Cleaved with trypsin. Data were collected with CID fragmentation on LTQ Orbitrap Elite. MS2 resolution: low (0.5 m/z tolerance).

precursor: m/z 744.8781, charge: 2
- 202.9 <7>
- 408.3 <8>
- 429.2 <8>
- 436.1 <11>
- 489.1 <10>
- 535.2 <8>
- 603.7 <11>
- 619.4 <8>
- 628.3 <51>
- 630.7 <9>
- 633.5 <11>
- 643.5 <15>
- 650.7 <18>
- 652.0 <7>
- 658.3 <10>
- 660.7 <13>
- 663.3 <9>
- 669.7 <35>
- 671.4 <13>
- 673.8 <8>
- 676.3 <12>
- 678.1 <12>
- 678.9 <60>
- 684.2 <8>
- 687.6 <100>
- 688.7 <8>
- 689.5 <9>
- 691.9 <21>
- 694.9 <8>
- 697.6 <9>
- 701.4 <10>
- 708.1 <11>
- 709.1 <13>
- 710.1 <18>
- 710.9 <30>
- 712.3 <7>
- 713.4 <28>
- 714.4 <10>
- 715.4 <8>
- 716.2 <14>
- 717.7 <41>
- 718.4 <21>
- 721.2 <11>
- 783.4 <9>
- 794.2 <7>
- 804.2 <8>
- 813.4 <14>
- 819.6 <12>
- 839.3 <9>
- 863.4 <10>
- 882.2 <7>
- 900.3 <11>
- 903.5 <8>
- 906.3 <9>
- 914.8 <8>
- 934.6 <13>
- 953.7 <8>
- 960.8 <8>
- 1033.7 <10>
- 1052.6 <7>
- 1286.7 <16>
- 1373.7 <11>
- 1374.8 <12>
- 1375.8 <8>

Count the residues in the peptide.
It contains 13 residues.

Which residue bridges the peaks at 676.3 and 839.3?
Taking the difference yields 163.0, in agreement with tyrosine (Y), residue mass 163.1.

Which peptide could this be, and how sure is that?
TNSILFYGRFSSP 99%

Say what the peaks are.
687.6 (b12²⁺), 628.3 (y11-H2O²⁺), 1286.7 (b11), 813.4 (y7), 676.3 (b6), 1374.8 (b12 isotope), 1373.7 (b12), 658.3 (b6-H2O), 839.3 (b7), 1052.6 (b9), 202.9 (y2)

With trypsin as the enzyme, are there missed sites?
Cleavage did not occur after R9; the total is 1.

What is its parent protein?
Serpin B3 (SERPINB3, P29508), residues 378 to 390; it is shared, with other genes numbering 1.

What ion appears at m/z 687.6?
m/z 687.6 is labelled b12²⁺, which refers to the first 12 residues (TNSILFYGRFSS), charge 2+.

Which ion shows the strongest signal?
m/z 687.6 is identified as b12²⁺, representing the first 12 residues (TNSILFYGRFSS), charge 2+.